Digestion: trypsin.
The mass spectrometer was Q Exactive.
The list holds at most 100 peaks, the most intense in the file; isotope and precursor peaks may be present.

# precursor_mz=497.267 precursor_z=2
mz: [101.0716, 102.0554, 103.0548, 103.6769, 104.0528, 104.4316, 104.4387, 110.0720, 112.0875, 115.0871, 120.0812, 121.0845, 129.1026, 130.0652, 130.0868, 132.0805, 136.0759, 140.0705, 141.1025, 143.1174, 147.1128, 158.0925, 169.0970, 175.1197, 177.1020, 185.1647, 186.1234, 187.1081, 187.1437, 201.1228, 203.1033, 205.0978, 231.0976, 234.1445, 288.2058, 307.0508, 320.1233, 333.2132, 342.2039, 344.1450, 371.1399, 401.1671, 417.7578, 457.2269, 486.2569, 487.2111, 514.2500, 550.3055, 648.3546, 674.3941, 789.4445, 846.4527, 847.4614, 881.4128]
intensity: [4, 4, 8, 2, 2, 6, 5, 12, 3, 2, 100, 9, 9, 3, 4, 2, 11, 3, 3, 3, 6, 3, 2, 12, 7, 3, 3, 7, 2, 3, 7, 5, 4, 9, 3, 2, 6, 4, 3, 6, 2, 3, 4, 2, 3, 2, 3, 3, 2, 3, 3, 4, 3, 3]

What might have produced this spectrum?
FGDVELVSK (confident)

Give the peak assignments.
| m/z | ion |
|---|---|
| 102.0554 | immonium E |
| 120.0812 | immonium F |
| 121.0845 | immonium F 13C |
| 129.1026 | y1-H2O |
| 130.0868 | y1-NH3 |
| 147.1128 | y1 |
| 169.0970 | internal-VS-H2O |
| 177.1020 | a2 |
| 187.1081 | internal-VS |
| 205.0978 | b2 |
| 234.1445 | y2 |
| 320.1233 | b3 |
| 333.2132 | y3 |
| 342.2039 | internal-VEL |
| 344.1450 | internal-DVE |
| 401.1671 | internal-GDVE |
| 457.2269 | internal-DVEL |
| 789.4445 | y7 |
| 846.4527 | y8 |
| 847.4614 | y8 13C |

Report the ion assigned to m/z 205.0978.
The peak at m/z 205.0978 is b2: the first 2 residues (FG), charge 1+.

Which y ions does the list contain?
y1, y2, y3, y7 and y8.

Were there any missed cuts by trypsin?
Zero.

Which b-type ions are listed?
b2 and b3.